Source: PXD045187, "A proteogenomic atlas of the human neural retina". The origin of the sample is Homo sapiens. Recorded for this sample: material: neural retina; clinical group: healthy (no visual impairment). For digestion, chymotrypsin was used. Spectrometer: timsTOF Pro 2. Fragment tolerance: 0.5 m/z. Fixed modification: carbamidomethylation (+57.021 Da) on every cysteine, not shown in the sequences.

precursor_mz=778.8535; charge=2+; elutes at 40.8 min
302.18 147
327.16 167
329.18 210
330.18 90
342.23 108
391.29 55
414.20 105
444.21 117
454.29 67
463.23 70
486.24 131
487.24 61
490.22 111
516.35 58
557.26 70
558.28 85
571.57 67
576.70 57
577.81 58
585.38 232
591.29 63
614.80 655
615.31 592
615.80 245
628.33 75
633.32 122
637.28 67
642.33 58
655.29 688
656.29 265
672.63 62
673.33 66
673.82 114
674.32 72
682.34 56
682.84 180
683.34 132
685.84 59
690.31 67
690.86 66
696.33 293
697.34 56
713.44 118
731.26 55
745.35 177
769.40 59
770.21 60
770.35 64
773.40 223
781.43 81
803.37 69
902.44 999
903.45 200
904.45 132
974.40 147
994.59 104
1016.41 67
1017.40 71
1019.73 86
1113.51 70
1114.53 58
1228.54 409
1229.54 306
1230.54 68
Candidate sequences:
#1 VLEFHFEPNDYF [0.99]
PTMs: none
Theoretical neutral mass: 1555.6983 Da
Precursor mass error: -3.8 ppm
Bonds covered: 7 of 11
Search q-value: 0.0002
Species: Homo sapiens
Measured neutral mass: 1555.692 Da
Peaks accounted for:
329.18 y2
342.23 b3
444.21 y3
558.28 y4
614.80 b10^2
637.28 y5-18
655.29 y5
656.29 y5 M+1
696.33 b11^2
773.40 b6
902.44 b7
903.45 b7 M+1
1113.51 b9
1114.53 b9 M+1
1228.54 b10
1229.54 b10 M+1